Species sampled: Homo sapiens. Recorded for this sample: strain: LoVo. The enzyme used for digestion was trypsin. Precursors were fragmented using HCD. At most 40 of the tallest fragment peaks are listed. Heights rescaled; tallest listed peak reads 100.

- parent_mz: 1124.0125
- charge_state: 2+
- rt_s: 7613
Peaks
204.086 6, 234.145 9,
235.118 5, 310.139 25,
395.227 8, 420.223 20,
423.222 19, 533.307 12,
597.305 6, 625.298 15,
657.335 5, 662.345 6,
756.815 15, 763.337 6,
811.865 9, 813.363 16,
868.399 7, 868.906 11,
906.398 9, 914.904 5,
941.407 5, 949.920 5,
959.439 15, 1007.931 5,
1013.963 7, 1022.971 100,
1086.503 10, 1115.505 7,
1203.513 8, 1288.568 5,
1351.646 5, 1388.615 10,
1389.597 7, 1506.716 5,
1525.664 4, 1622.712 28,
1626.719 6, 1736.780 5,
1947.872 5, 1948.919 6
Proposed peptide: MAPPDLPHWQDC[Carbamidomethyl]HELWSK
Assignment confidence: 0.99
Other contenders: none
Modifications: carbamidomethylation on C12
Molecular formula: C101H143N27O28S2
Calculated mass: 2246.0037 Da
From protein: Cyclin-dependent kinase 12 (CDK12, Q9NYV4)
Residues: 1028-1045
Organism: Homo sapiens
Neutral mass: 2246.010 Da
Residues the ladder does not order: M1-A2, P4-D5, W9-D11, C12-H13, S17-K18
Matched peaks: [(234.145, "y2"), (235.118, "int(PH)"), (310.139, "int(PPD)"), (420.223, "y3"), (423.222, "int(PPDL)"), (533.307, "y4"), (597.305, "a6"), (625.298, "b6"), (657.335, "int(PPDLPH)"), (662.345, "y5"), (763.337, "y11(2+)"), (811.865, "y12(2+)"), (868.399, "y13(2+)"), (868.906, "y13(2+) M+1"), (959.439, "y7"), (1013.963, "y16-H2O(2+)"), (1022.971, "y16(2+)"), (1115.505, "precursor-NH3(2+)"), (1288.568, "b11"), (1388.615, "y10"), (1525.664, "y11"), (1622.712, "y12"), (1947.872, "y15")]